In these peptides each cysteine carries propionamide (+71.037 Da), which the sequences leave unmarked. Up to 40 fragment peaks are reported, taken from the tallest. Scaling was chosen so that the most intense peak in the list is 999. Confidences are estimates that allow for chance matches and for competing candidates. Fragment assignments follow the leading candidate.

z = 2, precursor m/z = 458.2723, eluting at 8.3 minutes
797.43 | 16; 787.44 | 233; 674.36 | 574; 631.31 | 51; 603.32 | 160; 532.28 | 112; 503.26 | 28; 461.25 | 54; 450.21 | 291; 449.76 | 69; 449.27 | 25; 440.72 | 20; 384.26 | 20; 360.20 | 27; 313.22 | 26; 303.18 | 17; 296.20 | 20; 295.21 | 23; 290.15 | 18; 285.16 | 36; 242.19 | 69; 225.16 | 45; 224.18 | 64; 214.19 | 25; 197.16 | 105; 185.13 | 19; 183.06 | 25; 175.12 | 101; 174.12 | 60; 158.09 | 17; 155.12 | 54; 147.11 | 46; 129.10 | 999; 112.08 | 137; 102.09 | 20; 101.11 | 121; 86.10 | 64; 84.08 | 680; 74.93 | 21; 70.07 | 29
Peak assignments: 175.12 (y1 +R) | 303.18 (y2 +Q) | 360.20 (y3 +G) | 461.25 (y4 +T) | 532.28 (y5 +A) | 603.32 (y6 +A) | 674.36 (y7 +A) | 787.44 (y8 +L) | 242.19 (b2 +KL) | 313.22 (b3 +A) | 384.26 (b4 +A) | 158.09 (y1-NH3) | 224.18 (b2-H2O) | 225.16 (b2-NH3) | 295.21 (b3-H2O) | 296.20 (b3-NH3) | 101.11 (a1) | 214.19 (a2) | 449.27 (prec-H2O^2) | 449.76 (prec-NH3^2) | 185.13 (LA internal) | 84.08 (K-NH3 immonium) | 86.10 (L/I immonium)
Peptide: KLAAATGQR
ID confidence: very high
Monoisotopic mass: 914.5298 Da; Explained intensity: 57%; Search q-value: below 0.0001; Protein match: Peroxisomal 2,4-dienoyl-CoA reductase [(3E)-enoyl-CoA-producing] (DECR2, Q3ZBW6); Protein positions: 71-79

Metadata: Taxonomy: Bos taurus. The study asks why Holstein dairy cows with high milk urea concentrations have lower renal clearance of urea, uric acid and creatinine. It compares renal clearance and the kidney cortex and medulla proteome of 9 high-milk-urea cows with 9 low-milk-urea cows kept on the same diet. Cleavage enzyme: trypsin. The experiment used Q Exactive HF as its mass spectrometer.